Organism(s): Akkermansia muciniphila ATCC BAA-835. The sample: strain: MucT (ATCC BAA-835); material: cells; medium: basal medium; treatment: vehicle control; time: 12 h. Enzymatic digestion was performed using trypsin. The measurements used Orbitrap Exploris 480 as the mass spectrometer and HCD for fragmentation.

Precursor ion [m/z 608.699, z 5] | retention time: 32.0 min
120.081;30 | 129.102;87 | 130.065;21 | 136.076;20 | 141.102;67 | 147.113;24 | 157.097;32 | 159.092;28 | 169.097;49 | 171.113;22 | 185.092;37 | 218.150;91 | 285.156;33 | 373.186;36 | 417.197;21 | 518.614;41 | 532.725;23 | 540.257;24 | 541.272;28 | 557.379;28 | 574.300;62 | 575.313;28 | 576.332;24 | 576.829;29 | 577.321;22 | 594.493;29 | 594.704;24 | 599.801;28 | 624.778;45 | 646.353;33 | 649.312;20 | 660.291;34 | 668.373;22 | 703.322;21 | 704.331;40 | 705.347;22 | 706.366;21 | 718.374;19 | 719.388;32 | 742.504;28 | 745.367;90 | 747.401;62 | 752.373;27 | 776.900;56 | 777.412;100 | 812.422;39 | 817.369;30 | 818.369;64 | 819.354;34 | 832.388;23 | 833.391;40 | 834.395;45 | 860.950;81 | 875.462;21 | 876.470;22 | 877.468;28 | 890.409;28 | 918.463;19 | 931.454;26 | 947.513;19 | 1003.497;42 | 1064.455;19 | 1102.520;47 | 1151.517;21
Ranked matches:
1) APSPWHIDWNDPADASKGFTVTANKDAK, 99%
Mods: none | Formula: C136H199N37O43 | Monoisotopic mass: 3038.4522 Da | Share of listed intensity explained: 40% | Bond coverage: 14 of 27 | Source protein: Peptidase M16 domain protein (Amuc_0576, B2UPD6) | Organism: Akkermansia muciniphila | Precursor neutral mass: 3038.459 Da
Fragment assignments: 120.081 is F immonium | 129.102 is y1-H2O | 141.102 is a2 | 147.113 is y1 | 159.092 is W immonium | 169.097 is b2 | 218.150 is y2 | 574.300 is y17^3 | 575.313 is y5 | 594.493 is y27^5 | 646.353 is y6 | 649.312 is int(PWHID) | 660.291 is b11^2 | 719.388 is y14^2 | 747.401 is y7 | 776.900 is y15^2 | 812.422 is y16^2 | 834.395 is y23^3 | 860.950 is y17^2 | 918.463 is y18^2 | 947.513 is y9